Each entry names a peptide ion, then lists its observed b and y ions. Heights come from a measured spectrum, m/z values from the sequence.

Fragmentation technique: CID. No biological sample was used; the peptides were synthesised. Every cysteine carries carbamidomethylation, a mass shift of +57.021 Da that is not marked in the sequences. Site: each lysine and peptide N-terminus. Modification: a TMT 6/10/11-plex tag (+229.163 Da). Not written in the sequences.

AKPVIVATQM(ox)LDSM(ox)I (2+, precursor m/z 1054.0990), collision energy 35
m/z:871.5179 | I:100 | ion:b12²⁺; m/z:915.0340 | I:49 | ion:b13²⁺; m/z:757.4625 | I:34 | ion:b10²⁺; m/z:814.0045 | I:34 | ion:b11²⁺; m/z:988.5517 | I:31 | ion:b14²⁺; m/z:1066.7389 | I:31 | ion:b6;
m/z:967.6705 | I:29 | ion:b5; m/z:1137.7760 | I:29 | ion:b7; m/z:658.4652 | I:23 | ion:b2; m/z:1366.8822 | I:20 | ion:b9; m/z:683.9448 | I:17 | ion:b9²⁺; m/z:854.5864 | I:17 | ion:b4;
m/z:1238.8236 | I:17 | ion:b8; m/z:869.3743 | I:9 | ion:y7; m/z:1449.7328 | I:9 | ion:y13; m/z:1513.9176 | I:9 | ion:b10; m/z:569.3916 | I:6 | ion:b7²⁺; m/z:619.9155 | I:6 | ion:b8²⁺;
m/z:741.3157 | I:6 | ion:y6; m/z:970.4220 | I:6 | ion:y8; m/z:594.2803 | I:3 | ion:y5; m/z:755.5180 | I:3 | ion:b3; m/z:1140.5275 | I:3 | ion:y10; m/z:1253.6116 | I:3 | ion:y11;
m/z:1627.0017 | I:3 | ion:b11; m/z:1742.0287 | I:3 | ion:b12

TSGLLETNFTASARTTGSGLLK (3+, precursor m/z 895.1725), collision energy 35
m/z:1177.1499 | I:100 | ion:y21²⁺; m/z:876.9939 | I:94 | ion:y15²⁺; m/z:927.5178 | I:71 | ion:y16²⁺; m/z:830.4821 | I:65 | ion:b6; m/z:1154.6210 | I:62 | ion:b21²⁺; m/z:992.0391 | I:53 | ion:y17²⁺;
m/z:376.2757 | I:47 | ion:y1; m/z:701.4395 | I:32 | ion:b5; m/z:803.5188 | I:32 | ion:y6; m/z:588.3555 | I:29 | ion:b4; m/z:1105.1232 | I:29 | ion:y19²⁺; m/z:1005.6142 | I:24 | ion:y8;
m/z:475.2714 | I:21 | ion:b3; m/z:659.4653 | I:21 | ion:y4; m/z:660.3959 | I:21 | ion:y11²⁺; m/z:746.4974 | I:21 | ion:y5; m/z:1048.5811 | I:21 | ion:y18²⁺; m/z:489.3598 | I:18 | ion:y2;
m/z:616.8798 | I:18 | ion:y10²⁺; m/z:904.5665 | I:18 | ion:y7; m/z:1098.0789 | I:18 | ion:b20²⁺; m/z:1192.6411 | I:18 | ion:b9; m/z:602.4438 | I:15 | ion:y3; m/z:819.9725 | I:15 | ion:y14²⁺;
m/z:839.9517 | I:15 | ion:b14²⁺; m/z:1041.5369 | I:15 | ion:b19²⁺; m/z:1133.6339 | I:15 | ion:y20²⁺; m/z:331.2179 | I:12 | ion:b1; m/z:969.5101 | I:12 | ion:b17²⁺; m/z:1045.5728 | I:12 | ion:b8;
m/z:1232.7524 | I:12 | ion:y10; m/z:418.2499 | I:9 | ion:b2; m/z:695.9144 | I:9 | ion:y12²⁺; m/z:931.5298 | I:9 | ion:b7; m/z:1013.0261 | I:9 | ion:b18²⁺; m/z:1161.7153 | I:9 | ion:y9;
m/z:1293.6888 | I:9 | ion:b10; m/z:1364.7260 | I:9 | ion:b11; m/z:1319.7844 | I:6 | ion:y11; m/z:301.7256 | I:3 | ion:y3²⁺; m/z:1451.7579 | I:3 | ion:b12; m/z:1522.7950 | I:3 | ion:b13;
m/z:1752.9806 | I:3 | ion:y15

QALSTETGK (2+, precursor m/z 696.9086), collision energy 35
m/z:851.4672 | I:100 | ion:y6; m/z:1035.5884 | I:85 | ion:y8; m/z:429.2659 | I:66 | ion:b2; m/z:542.3500 | I:64 | ion:b3; m/z:534.3448 | I:56 | ion:y3; m/z:964.5513 | I:56 | ion:y7;
m/z:358.2288 | I:54 | ion:b1; m/z:376.2757 | I:52 | ion:y1; m/z:663.3875 | I:49 | ion:y4; m/z:764.4351 | I:44 | ion:y5; m/z:859.4723 | I:43 | ion:b6; m/z:629.3820 | I:31 | ion:b4;
m/z:433.2972 | I:29 | ion:y2; m/z:960.5200 | I:19 | ion:b7; m/z:1017.5414 | I:19 | ion:b8; m/z:730.4297 | I:16 | ion:b5; m/z:482.7793 | I:7 | ion:y7²⁺; m/z:332.1974 | I:3 | ion:y4²⁺;
m/z:382.7212 | I:3 | ion:y5²⁺; m/z:518.2978 | I:2 | ion:y8²⁺

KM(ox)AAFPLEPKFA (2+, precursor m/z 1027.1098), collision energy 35
m/z:691.4340 | I:100 | ion:y4; m/z:1362.7855 | I:41 | ion:b8; m/z:982.5859 | I:38 | ion:b11²⁺; m/z:876.5377 | I:36 | ion:b4; m/z:909.0518 | I:24 | ion:b10²⁺; m/z:587.4281 | I:18 | ion:b1;
m/z:933.5607 | I:18 | ion:y6; m/z:1177.6819 | I:14 | ion:y8; m/z:1030.6134 | I:13 | ion:y7; m/z:820.4766 | I:10 | ion:y5; m/z:1233.7429 | I:7 | ion:b7; m/z:1248.7190 | I:7 | ion:y9;
m/z:805.5006 | I:5 | ion:b3; m/z:1319.7561 | I:5 | ion:y10; m/z:594.3813 | I:4 | ion:y3; m/z:1466.7915 | I:4 | ion:y11; m/z:734.4635 | I:3 | ion:b2; m/z:681.8964 | I:2 | ion:b8²⁺;
m/z:560.8331 | I:1 | ion:b6²⁺

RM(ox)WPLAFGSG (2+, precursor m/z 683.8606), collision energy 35
m/z:646.3446 | I:100 | ion:b9²⁺; m/z:602.8286 | I:45 | ion:b8²⁺; m/z:500.7836 | I:40 | ion:b6²⁺; m/z:574.3178 | I:37 | ion:b7²⁺; m/z:648.3351 | I:25 | ion:y7; m/z:465.2651 | I:18 | ion:b5²⁺;
m/z:1000.5600 | I:18 | ion:b6; m/z:719.3860 | I:13 | ion:b3; m/z:386.2713 | I:12 | ion:b1; m/z:834.4145 | I:10 | ion:y8; m/z:533.3067 | I:9 | ion:b2; m/z:929.5229 | I:8 | ion:b5;
m/z:367.1612 | I:7 | ion:y4; m/z:438.1983 | I:6 | ion:y5; m/z:1147.6284 | I:6 | ion:b7; m/z:551.2824 | I:4 | ion:y6; m/z:220.0928 | I:2 | ion:y3; m/z:816.4388 | I:2 | ion:b4;
m/z:981.4499 | I:1 | ion:y9; m/z:1204.6499 | I:1 | ion:b8

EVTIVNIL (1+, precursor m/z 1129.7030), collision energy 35
m/z:998.6083 | I:100 | ion:b7; m/z:885.5243 | I:54 | ion:b6; m/z:771.4814 | I:42 | ion:b5; m/z:672.4130 | I:25 | ion:b4; m/z:559.3289 | I:15 | ion:b3; m/z:458.2812 | I:6 | ion:b2;
m/z:359.2128 | I:3 | ion:b1

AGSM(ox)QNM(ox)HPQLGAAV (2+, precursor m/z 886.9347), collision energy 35
m/z:828.3952 | I:100 | ion:b14²⁺; m/z:1118.4921 | I:72 | ion:b8; m/z:655.3774 | I:66 | ion:y7; m/z:728.8474 | I:66 | ion:b11²⁺; m/z:792.4363 | I:66 | ion:y8; m/z:672.3053 | I:38 | ion:b10²⁺;
m/z:757.3581 | I:34 | ion:b12²⁺; m/z:664.8079 | I:10 | ion:y12²⁺; m/z:559.7496 | I:7 | ion:b8²⁺; m/z:608.2761 | I:7 | ion:b9²⁺; m/z:720.3548 | I:7 | ion:b5; m/z:834.3977 | I:7 | ion:b6;
m/z:981.4331 | I:7 | ion:b7; m/z:430.2660 | I:3 | ion:y5; m/z:1053.5146 | I:3 | ion:y10

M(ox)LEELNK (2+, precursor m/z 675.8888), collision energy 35
m/z:861.4589 | I:100 | ion:b5; m/z:603.4027 | I:99 | ion:y3; m/z:732.4453 | I:97 | ion:y4; m/z:974.5720 | I:84 | ion:y6; m/z:490.2897 | I:68 | ion:b2; m/z:748.3749 | I:53 | ion:b4;
m/z:975.5018 | I:50 | ion:b6; m/z:619.3323 | I:46 | ion:b3; m/z:377.2056 | I:38 | ion:b1; m/z:376.2757 | I:37 | ion:y1

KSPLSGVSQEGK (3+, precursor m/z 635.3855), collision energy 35
m/z:607.8791 | I:100 | ion:b8²⁺; m/z:736.4297 | I:100 | ion:b10²⁺; m/z:433.2972 | I:85 | ion:y2; m/z:564.3631 | I:85 | ion:b7²⁺; m/z:514.8289 | I:84 | ion:b6²⁺; m/z:777.4304 | I:84 | ion:y5;
m/z:562.3398 | I:76 | ion:y3; m/z:671.9084 | I:65 | ion:b9²⁺; m/z:486.3181 | I:42 | ion:b5²⁺; m/z:442.8021 | I:39 | ion:b4²⁺; m/z:615.8482 | I:31 | ion:y10²⁺; m/z:690.3984 | I:29 | ion:y4;
m/z:876.4988 | I:18 | ion:y6; m/z:674.4601 | I:16 | ion:b2; m/z:933.5203 | I:16 | ion:y7; m/z:376.2757 | I:13 | ion:y1; m/z:587.4281 | I:13 | ion:b1; m/z:764.9404 | I:13 | ion:b11²⁺;
m/z:1020.5523 | I:13 | ion:y8; m/z:1127.7189 | I:13 | ion:b7; m/z:337.7337 | I:10 | ion:b2²⁺; m/z:294.2177 | I:6 | ion:b1²⁺; m/z:884.5970 | I:6 | ion:b4; m/z:1028.6505 | I:6 | ion:b6;
m/z:510.7798 | I:5 | ion:y8²⁺; m/z:971.6290 | I:5 | ion:b5; m/z:1214.7509 | I:5 | ion:b8; m/z:1230.6891 | I:5 | ion:y10; m/z:345.7028 | I:3 | ion:y4²⁺; m/z:386.2601 | I:3 | ion:b3²⁺;
m/z:567.3218 | I:3 | ion:y9²⁺; m/z:659.3642 | I:3 | ion:y11²⁺; m/z:1317.7212 | I:3 | ion:y11; m/z:771.5129 | I:2 | ion:b3